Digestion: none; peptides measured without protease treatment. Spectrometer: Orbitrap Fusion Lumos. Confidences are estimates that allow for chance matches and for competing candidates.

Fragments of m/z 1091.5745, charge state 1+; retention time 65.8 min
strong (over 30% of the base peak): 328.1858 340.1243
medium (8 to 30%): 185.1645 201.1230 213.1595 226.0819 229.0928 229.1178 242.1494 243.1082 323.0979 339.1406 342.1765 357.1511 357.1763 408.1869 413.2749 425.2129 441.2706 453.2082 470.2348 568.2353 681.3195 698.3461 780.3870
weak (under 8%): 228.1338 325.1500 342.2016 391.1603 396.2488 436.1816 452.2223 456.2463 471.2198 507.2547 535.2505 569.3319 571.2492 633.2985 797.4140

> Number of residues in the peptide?
9 residues long.

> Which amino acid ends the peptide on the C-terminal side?
Tyrosine, written Y.

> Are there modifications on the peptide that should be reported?
The answer is no.

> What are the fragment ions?
b2 +VL = 213.1595; b3 +D = 328.1858; b4 +I = 441.2706; b5 +Q = 569.3319; b7 +NN = 797.4140; b7-NH3 = 780.3870; a2 = 185.1645; a4 = 413.2749; internal NNL = 342.1765; internal LDI = 342.2016; internal QNN = 357.1511; internal DIQ = 357.1763; internal IQNN = 470.2348; internal DIQN = 471.2198

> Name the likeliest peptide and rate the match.
VLDIQNNLY
How sure: high

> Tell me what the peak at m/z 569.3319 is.
m/z 569.3319, ion b5, the first 5 residues (VLDIQ), charge 1+.